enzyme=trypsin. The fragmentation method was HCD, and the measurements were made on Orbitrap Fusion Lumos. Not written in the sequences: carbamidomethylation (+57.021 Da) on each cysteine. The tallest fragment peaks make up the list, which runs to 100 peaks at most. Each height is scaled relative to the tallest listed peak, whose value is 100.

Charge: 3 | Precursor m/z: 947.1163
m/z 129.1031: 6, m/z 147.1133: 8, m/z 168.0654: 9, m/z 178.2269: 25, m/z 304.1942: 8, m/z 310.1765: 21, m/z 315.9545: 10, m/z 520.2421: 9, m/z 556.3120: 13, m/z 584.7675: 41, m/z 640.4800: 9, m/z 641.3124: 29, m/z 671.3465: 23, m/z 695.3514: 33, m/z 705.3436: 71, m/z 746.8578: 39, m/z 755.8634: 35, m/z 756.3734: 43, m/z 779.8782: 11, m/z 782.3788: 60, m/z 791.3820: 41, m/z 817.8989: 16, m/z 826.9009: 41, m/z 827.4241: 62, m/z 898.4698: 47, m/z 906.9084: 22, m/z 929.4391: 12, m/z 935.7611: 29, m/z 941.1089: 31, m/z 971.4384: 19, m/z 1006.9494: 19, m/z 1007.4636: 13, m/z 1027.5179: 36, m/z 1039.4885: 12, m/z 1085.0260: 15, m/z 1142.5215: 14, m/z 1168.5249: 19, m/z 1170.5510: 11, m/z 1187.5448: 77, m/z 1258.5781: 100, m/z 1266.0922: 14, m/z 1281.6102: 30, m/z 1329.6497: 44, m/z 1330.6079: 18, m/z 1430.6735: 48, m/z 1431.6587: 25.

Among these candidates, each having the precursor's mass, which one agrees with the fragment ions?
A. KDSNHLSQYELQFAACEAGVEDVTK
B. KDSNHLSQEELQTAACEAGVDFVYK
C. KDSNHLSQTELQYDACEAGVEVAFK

B - KDSNHLSQEELQTAACEAGVDFVYK.

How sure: 0.99
Peak labels: y1 147.11 | y2 310.18 | y4 556.31 | y5 671.35 | y7 827.42 | y8 898.47 | y9 1027.52 | y10 1187.54 | y11 1258.58 | y13 1430.67 | y14(2+) 779.88 | b6 695.35 | b7 782.38 | b9 1039.49 | b9(2+) 520.24 | b10 1168.52 | b10(2+) 584.77 | b11 1281.61 | b11(2+) 641.31 | b12(2+) 705.34 | b13(2+) 755.86 | b14(2+) 791.38 | b15(2+) 826.90 | b16(2+) 906.91 | b17(2+) 971.44 | b18(2+) 1006.95 | b21(2+) 1142.52 | y1-18 129.10 | b13-18(2+) 746.86 | b15-18(2+) 817.90 | precursor-18(3+) 941.11